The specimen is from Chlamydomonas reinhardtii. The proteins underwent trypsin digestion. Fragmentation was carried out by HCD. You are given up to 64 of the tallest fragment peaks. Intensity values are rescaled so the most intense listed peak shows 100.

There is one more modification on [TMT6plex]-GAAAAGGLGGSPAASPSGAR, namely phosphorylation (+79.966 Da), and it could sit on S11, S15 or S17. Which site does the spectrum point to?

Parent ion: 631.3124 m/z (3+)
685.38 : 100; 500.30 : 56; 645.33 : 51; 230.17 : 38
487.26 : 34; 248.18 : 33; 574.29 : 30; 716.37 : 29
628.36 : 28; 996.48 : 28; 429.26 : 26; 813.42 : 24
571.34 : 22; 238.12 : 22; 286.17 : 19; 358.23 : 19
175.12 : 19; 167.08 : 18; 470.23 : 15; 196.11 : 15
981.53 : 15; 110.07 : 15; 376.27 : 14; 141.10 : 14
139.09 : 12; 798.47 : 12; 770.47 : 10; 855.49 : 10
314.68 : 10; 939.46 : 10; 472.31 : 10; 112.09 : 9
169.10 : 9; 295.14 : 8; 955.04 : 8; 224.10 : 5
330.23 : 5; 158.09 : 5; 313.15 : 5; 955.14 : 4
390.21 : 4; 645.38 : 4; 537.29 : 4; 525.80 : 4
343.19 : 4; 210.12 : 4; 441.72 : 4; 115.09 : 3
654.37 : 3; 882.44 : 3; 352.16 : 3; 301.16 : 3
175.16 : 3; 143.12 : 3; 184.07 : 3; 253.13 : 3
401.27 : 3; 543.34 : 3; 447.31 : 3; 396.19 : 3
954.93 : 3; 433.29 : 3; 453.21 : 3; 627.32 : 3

It is S11, and not S15, that fits y6 at 574.29, y7 at 645.33 and y8 at 716.37. Supporting ion data: y5 at 487.26, y6 at 574.29 and y7 at 645.33. Fit: S11, not S17. S11 bears the modification, and the peptide is [TMT6plex]-GAAAAGGLGGS[Phospho]PAASPSGAR.

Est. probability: 99%
Annotation:
  685.38 b7
  500.30 b4
  645.33 y7
  230.17 whole tag
  487.26 y5
  574.29 y6
  716.37 y8
  628.36 b6
  996.48 y12-H3PO4
  429.26 b3
  813.42 y9
  571.34 b5
  358.23 b2
  175.12 y1
  470.23 y5-NH3
  981.53 b11-H3PO4
  141.10 internal PA-CO
  798.47 b8
  770.47 a8
  855.49 b9
  939.46 y11-H3PO4
  472.31 a4
  112.09 R-NH3 immonium
  169.10 internal PA
  330.23 a2
  158.09 y1-NH3
  313.15 internal PSGA
  390.21 y4
  441.72 y10-H3PO4(2+)
  882.44 y10-H3PO4
  401.27 a3
  543.34 a5
  627.32 y7-H2O